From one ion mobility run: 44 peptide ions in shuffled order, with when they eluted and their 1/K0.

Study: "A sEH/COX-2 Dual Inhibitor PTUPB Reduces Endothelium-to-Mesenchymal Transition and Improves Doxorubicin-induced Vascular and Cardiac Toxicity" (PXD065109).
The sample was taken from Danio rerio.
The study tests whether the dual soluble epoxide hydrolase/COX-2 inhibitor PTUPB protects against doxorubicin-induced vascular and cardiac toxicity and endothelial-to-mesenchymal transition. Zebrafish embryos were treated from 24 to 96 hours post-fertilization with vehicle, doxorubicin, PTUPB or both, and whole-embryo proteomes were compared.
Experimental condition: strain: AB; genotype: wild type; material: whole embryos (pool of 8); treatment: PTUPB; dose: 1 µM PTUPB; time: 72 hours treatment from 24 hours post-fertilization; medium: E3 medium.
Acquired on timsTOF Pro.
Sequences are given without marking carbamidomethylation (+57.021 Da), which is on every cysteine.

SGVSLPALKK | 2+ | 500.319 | 31.7 min | 0.820
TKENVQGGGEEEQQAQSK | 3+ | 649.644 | 17.5 min | 0.808
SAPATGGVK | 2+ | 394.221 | 16.0 min | 0.707
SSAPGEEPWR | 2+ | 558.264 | 27.2 min | 0.808
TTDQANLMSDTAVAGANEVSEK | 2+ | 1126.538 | 48.0 min | 1.199
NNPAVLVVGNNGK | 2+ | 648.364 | 31.6 min | 0.901
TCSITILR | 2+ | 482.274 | 34.7 min | 0.808
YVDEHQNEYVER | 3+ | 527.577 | 22.6 min | 0.761
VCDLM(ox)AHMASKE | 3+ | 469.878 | 24.3 min | 0.712
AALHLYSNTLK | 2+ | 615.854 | 32.3 min | 0.920
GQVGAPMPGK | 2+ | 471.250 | 23.4 min | 0.778
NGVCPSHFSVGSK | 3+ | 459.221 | 26.5 min | 0.739
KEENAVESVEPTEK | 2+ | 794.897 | 23.5 min | 0.976
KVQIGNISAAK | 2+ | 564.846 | 26.3 min | 0.863
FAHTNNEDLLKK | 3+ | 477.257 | 24.3 min | 0.752
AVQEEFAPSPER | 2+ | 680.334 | 44.5 min | 0.907
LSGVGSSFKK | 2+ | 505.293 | 23.2 min | 0.848
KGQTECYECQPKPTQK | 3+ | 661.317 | 19.2 min | 0.843
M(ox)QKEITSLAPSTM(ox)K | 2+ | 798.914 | 26.4 min | 1.041
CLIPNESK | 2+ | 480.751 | 27.0 min | 0.797
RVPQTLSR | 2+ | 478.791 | 20.4 min | 0.793
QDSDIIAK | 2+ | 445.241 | 22.3 min | 0.767
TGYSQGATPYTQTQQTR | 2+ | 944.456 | 24.8 min | 1.064
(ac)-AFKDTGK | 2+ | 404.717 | 20.6 min | 0.741
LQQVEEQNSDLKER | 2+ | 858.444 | 22.9 min | 1.061
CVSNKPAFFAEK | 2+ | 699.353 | 30.0 min | 0.966
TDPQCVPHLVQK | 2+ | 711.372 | 27.7 min | 0.969
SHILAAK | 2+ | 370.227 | 18.5 min | 0.745
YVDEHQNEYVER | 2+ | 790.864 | 22.5 min | 0.997
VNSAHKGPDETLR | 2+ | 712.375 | 18.9 min | 0.938
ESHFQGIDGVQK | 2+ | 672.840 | 26.6 min | 0.921
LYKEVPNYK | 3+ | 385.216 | 25.0 min | 0.715
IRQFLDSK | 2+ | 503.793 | 25.9 min | 0.835
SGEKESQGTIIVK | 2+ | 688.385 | 23.4 min | 0.950
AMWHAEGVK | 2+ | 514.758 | 25.6 min | 0.816
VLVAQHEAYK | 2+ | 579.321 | 22.7 min | 0.883
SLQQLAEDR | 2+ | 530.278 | 28.6 min | 0.829
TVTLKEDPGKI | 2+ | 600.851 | 28.8 min | 0.894
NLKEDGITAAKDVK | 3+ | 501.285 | 25.1 min | 0.794
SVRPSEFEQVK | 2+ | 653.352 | 26.6 min | 0.933
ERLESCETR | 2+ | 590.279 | 17.5 min | 0.865
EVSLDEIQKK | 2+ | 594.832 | 27.7 min | 0.894
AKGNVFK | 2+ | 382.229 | 16.1 min | 0.707
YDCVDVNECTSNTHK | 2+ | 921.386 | 23.2 min | 1.050